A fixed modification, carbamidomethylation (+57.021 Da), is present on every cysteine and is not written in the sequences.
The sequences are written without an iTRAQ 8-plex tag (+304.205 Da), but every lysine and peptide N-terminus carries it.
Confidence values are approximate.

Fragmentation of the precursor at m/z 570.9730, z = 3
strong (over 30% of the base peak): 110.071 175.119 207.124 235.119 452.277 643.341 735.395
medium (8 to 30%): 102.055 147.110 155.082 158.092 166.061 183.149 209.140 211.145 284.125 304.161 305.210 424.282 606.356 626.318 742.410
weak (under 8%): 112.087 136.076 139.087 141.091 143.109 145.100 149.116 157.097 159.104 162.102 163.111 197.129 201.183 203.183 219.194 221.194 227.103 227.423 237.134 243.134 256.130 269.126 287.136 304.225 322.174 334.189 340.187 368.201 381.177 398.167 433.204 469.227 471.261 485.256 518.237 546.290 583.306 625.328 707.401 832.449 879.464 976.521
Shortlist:
1. FPGEPHVPLEER - confident
Modified residues: only the fixed ones | Monoisotopic mass: 1709.9044 Da | Intensity explained: 86% | Cleavages seen: 10 of 11 | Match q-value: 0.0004 | Neutral mass: 1709.897 Da | Stretches of unproven order: P2-G3
Matched peaks: 175.119 is y1+, 304.161 is y2+, 433.204 is y3+, 546.290 is y4+, 643.341 is y5+, 322.174 is y5++, 742.410 is y6+, 879.464 is y7+, 976.521 is y8+, 452.277 is b1+, 606.356 is b3+, 735.395 is b4+, 832.449 is b5+, 485.256 is b6++, 158.092 is y1-NH3+, 287.136 is y2-NH3+, 625.328 is y5-H2O+, 626.318 is y5-NH3+, 424.282 is a1+, 707.401 is a4+, 155.082 is int. PG, 183.149 is int. PL-CO, 197.129 is int. VP, 207.124 is int. PH-CO, 209.140 is int. HV-CO, 211.145 is int. PL, 227.103 is int. EP, 235.119 is int. PH, 237.134 is int. HV, 243.134 is int. LE, 284.125 is int. PGE, 334.189 is int. PHV, 340.187 is int. PLE, 381.177 is int. PGEP, 469.227 is int. PLEE, 518.237 is int. PGEPH, 102.055 is Imm-E, 110.071 is Imm-H, 112.087 is Imm-R-NH3, 305.210 is cleaved tag

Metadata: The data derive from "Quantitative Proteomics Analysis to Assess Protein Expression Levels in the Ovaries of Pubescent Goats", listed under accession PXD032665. The material is from Capra hircus. Recorded for this sample: strain: Anhui white goat; material: ovary; itraq mix: prepubertal and pubertal ovaries. The protein sample was treated with trypsin for digestion. Tandem mass spectra were obtained on Q Exactive HF.